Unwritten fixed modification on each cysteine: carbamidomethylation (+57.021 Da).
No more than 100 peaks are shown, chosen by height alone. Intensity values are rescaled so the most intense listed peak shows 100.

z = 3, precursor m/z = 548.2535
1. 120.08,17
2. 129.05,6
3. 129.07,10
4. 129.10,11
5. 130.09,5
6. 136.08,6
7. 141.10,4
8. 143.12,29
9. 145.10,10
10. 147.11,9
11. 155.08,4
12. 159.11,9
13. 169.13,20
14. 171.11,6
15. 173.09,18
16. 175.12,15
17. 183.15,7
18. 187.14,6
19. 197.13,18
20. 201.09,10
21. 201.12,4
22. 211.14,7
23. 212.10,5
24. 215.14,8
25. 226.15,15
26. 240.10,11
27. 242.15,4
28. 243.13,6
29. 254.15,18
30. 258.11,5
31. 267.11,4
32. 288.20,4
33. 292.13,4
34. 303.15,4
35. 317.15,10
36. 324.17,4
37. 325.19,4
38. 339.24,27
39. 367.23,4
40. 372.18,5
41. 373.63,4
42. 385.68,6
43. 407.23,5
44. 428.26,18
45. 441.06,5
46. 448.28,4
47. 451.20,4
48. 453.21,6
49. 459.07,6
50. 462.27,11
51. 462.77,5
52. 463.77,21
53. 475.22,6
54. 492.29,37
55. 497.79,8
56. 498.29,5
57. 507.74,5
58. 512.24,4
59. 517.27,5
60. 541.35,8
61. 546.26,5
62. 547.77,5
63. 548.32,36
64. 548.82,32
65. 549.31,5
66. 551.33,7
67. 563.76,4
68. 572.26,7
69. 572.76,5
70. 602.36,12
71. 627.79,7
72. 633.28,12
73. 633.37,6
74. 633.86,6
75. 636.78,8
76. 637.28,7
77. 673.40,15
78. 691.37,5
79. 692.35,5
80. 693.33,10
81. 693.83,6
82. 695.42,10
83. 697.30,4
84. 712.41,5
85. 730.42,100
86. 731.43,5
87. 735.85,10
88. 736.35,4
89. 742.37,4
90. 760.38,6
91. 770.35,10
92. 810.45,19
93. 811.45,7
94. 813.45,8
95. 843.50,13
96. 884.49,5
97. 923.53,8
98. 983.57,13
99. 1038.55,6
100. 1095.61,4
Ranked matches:
- EQLEELMHSAGEGGR, probability 0.90
Modified residues: none
Chemical formula: C66H107N21O26S
Calculated mass: 1641.7417 Da
Error: -1.8 ppm
Matched intensity: 14%
Neutral mass: 1641.739 Da
Identified fragments: y1 = 175.12; b2-H2O = 240.10; b2 = 258.11; y7(2+) = 317.15; y8(2+) = 385.68; y9(2+) = 451.20; y5 = 475.22; y10(2+) = 507.74; y6 = 546.26; y11(2+) = 572.26; y11(2+) isotope = 572.76; y12-H2O(2+) = 627.79; y12(2+) = 636.78; y12(2+) isotope = 637.28; y13(2+) = 693.33; y13(2+) isotope = 693.83; b13-H2O(2+) = 697.30; b6 = 742.37; y8 = 770.35

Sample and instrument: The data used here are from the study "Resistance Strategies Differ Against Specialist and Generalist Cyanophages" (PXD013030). Conditions of this sample: organism: Synechococcus; treatment: cyanophage infection. Enzymatic digestion was performed using trypsin. MS2 spectra: HCD, acquired on Q Exactive.